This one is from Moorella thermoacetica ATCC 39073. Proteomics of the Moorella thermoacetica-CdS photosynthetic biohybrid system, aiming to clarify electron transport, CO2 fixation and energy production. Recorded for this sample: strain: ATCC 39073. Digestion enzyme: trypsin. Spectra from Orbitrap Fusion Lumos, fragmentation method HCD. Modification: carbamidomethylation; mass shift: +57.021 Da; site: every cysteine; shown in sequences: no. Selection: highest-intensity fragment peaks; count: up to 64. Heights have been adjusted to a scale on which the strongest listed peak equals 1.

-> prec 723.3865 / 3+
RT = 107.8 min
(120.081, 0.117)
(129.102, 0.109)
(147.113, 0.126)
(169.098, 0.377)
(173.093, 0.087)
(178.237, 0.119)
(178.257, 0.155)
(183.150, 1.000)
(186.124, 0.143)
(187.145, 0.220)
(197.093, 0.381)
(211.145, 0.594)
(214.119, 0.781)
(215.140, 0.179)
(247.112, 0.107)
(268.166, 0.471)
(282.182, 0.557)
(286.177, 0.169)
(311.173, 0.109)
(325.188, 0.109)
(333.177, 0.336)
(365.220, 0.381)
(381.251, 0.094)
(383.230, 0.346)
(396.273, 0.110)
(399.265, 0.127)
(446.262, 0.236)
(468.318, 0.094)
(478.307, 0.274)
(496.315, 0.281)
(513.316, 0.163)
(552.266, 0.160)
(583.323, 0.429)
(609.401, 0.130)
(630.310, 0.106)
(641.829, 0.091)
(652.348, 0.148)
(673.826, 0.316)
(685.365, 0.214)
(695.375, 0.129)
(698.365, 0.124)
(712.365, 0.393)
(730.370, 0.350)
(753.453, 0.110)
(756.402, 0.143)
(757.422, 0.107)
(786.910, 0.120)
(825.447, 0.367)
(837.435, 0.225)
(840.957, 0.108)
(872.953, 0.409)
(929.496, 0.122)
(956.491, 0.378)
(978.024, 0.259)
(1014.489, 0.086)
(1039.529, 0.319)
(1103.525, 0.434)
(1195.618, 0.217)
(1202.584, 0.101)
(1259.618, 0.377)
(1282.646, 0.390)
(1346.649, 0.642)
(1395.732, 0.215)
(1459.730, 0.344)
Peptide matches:
#1 VNPLATILSGVM(+15.99)MLEHLGEK (0.95)
#2 VNPLATILSGVMM(+15.99)LEHLGEK (0.05)
Formula: C95H162N24O29S2 | Monoisotopic mass: 2167.1381 Da | Backbone bonds with an ion: 17 of 19 | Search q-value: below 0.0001 | Observed mass: 2167.138 Da | Stretches of unproven order: V1-N2, G18-E19
Fragment matches, taking the likeliest candidate: 147.113 y(1) +K | 333.177 y(3) +GE | 446.262 y(4) +L | 583.323 y(5) +H | 712.365 y(6) +E | 825.447 y(7) +L | 956.491 y(8) +M | 1103.525 y(9) +M(+15.99) | 552.266 y(9)(2+) | 1202.584 y(10) +V | 1259.618 y(11) +G | 630.310 y(11)(2+) | 1346.649 y(12) +S | 673.826 y(12)(2+) | 1459.730 y(13) +L | 730.370 y(13)(2+) | 786.910 y(14)(2+) +I | 837.435 y(15)(2+) +T | 872.953 y(16)(2+) +A | 929.496 y(17)(2+) +L | 978.024 y(18)(2+) +P | 652.348 y(18)(3+) | 214.119 b(2) +VN | 311.173 b(3) +P | 129.102 y(1)-H2O | 1039.529 y(9)-CH4SO | 1195.618 y(11)-CH4SO | 1282.646 y(12)-CH4SO | 641.829 y(12)-CH4SO(2+) | 1395.732 y(13)-CH4SO | 840.957 y(16)-CH4SO(2+) | 197.093 b(2)-NH3 | 186.124 a(2) | 173.093 int(AT) | 183.150 int(PL-CO) | 187.145 int(TI-CO) | 211.145 int(PL) | 215.140 int(TI) | 247.112 int(VM(+15.99)) | 268.166 int(LAT-H2O) | 282.182 int(PLA) | 286.177 int(LAT) | 325.188 int(NPL) | 383.230 int(PLAT) | 496.315 int(PLATI) | 609.401 int(PLATIL)